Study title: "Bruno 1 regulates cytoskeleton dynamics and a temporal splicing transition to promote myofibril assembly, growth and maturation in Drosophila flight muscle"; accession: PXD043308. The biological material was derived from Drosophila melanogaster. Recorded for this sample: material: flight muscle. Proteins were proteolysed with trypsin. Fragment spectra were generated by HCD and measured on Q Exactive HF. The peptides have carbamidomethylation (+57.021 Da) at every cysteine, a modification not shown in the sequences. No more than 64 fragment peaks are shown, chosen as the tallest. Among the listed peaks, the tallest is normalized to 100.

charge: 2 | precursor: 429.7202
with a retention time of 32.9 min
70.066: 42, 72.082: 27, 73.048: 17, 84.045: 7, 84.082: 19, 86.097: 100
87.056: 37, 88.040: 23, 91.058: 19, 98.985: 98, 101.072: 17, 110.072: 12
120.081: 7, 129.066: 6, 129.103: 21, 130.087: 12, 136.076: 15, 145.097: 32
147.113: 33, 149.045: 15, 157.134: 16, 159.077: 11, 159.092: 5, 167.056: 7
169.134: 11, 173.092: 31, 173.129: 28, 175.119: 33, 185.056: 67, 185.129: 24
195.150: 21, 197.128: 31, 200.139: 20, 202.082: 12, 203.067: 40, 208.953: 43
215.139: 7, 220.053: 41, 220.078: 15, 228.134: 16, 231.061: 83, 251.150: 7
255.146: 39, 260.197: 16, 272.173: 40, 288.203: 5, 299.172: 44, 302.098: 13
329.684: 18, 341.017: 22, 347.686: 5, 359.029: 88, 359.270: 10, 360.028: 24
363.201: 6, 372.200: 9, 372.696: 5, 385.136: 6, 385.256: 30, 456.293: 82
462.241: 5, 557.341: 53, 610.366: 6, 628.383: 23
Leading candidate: DDATALPR (99%)
Chemical formula: C35H59N11O14; Mass error: +1.8 ppm; Share of listed intensity explained: 37%; Backbone bonds with an ion: 6 of 7; Protein match: Acetylcholinesterase (Ace, P07140); Location: 421-428; Organism: Drosophila melanogaster; Order not fixed by the main ion series: none
Assigned peaks: [(70.066, "P immonium"), (86.097, "L/I immonium"), (88.040, "a(1)"), (175.119, "y(1)"), (203.067, "a(2)"), (231.061, "b(2)"), (255.146, "y(2)-NH3"), (272.173, "y(2)"), (302.098, "b(3)"), (363.201, "y(7)-H2O++"), (385.136, "b(4)-H2O"), (385.256, "y(3)"), (456.293, "y(4)"), (557.341, "y(5)"), (610.366, "y(6)-H2O"), (628.383, "y(6)")]